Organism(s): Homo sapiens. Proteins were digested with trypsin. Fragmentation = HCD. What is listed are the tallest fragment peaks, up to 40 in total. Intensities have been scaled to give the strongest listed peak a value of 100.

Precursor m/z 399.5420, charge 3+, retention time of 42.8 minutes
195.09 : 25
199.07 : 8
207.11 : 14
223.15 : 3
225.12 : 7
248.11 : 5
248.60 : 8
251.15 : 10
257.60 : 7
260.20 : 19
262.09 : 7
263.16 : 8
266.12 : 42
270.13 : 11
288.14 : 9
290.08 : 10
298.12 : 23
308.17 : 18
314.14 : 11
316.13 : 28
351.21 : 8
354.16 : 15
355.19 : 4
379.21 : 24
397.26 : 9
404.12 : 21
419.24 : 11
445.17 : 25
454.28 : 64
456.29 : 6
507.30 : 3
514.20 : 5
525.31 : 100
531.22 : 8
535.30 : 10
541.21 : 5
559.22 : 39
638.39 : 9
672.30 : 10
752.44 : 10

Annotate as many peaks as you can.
{"y2 +LK": 260.20, "y3 +H": 397.26, "y4 +G": 454.28, "y5 +A": 525.31, "y5 2+": 263.16, "y6 +I": 638.39, "y7 +N": 752.44, "b2 +[Acetyl]-LC[Carbamidomethyl]": 316.13, "b3 +E": 445.17, "b4 +N": 559.22, "b5 +I": 672.30, "b2-H2O": 298.12, "b4-H2O": 541.21, "a2": 288.14, "a4": 531.22, "internal GH": 195.09, "internal HL-CO": 223.15, "internal HL": 251.15, "internal C[Carbamidomethyl]E-CO": 262.09, "internal AGH": 266.12, "internal C[Carbamidomethyl]E": 290.08, "internal GHL": 308.17, "internal IAGH": 379.21, "internal C[Carbamidomethyl]EN": 404.12}

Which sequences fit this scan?
* [Acetyl]-LC[Carbamidomethyl]ENIAGHLK [0.99]